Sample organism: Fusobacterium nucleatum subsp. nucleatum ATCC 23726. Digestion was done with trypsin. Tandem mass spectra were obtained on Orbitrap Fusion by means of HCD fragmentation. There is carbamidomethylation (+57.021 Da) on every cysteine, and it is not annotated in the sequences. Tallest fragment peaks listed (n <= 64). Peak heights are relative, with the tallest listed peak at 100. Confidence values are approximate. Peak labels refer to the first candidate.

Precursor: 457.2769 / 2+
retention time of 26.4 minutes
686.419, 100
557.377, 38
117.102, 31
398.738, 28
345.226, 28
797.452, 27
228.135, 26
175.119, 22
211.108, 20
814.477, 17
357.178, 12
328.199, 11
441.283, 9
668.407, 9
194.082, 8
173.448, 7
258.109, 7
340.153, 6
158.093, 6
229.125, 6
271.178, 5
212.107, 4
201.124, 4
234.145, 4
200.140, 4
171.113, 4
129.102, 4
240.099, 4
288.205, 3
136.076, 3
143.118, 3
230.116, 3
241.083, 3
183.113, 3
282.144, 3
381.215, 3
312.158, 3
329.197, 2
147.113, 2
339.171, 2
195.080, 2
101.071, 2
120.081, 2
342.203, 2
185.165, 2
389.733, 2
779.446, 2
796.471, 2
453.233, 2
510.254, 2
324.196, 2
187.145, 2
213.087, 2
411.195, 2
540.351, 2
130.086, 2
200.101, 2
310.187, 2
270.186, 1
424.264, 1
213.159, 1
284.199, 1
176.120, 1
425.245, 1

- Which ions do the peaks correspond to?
  175.119  y1 +R
288.205  y2 +L
345.226  y3 +G
557.377  y5 +VL
686.419  y6 +E
814.477  y7 +Q
228.135  b2 +VQ
357.178  b3 +E
158.093  y1-NH3
271.178  y2-NH3
328.199  y3-NH3
441.283  y4-NH3
540.351  y5-NH3
668.407  y6-H2O
796.471  y7-H2O
797.452  y7-NH3
398.738  y7-H2O++
211.108  b2-NH3
339.171  b3-H2O
340.153  b3-NH3
200.140  a2
143.118  internal LG-CO
171.113  internal LG
185.165  internal VL-CO
213.159  internal VL
230.116  internal QE-CO
240.099  internal QE-H2O
258.109  internal QE
284.199  internal LGL
342.203  internal EVL
101.071  imm(Q)
176.120  y1 M+1

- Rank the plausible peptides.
  VQEVLGLR
Posterior probability: 99%
Not ruled out: none in contention

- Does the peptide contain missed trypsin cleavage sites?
  Zero.